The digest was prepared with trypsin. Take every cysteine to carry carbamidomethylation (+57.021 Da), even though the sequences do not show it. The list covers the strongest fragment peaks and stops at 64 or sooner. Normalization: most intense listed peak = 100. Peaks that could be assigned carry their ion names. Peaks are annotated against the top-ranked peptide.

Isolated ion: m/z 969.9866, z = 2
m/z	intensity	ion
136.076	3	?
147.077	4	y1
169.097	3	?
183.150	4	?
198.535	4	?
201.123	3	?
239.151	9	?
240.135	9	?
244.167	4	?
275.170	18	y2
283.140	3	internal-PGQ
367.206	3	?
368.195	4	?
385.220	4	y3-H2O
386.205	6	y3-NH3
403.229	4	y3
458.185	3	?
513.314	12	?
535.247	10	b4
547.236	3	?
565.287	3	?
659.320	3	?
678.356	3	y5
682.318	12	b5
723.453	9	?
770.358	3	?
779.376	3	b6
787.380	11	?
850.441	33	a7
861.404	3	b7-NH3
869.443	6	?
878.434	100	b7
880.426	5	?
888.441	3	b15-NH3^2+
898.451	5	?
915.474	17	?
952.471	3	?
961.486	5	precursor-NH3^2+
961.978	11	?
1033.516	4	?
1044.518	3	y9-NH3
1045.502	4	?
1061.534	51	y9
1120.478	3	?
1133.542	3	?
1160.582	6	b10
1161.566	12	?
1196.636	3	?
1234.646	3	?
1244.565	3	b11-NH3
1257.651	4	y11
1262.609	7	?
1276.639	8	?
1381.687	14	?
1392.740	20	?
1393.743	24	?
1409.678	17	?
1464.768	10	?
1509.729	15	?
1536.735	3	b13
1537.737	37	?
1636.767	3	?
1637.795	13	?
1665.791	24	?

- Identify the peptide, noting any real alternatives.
  CAFRFPVPGQTFQQKQ, 99%

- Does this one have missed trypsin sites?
  n = 2; after R4 and K15.

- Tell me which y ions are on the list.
  y1, y2, y3, y5, y9 and y11.

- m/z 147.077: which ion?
  The identity of the m/z 147.077 peak is y1: the last residue (Q), charge 1+.

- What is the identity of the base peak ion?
  Identity of m/z 878.434: b7 - the first 7 residues (CAFRFPV), charge 1+.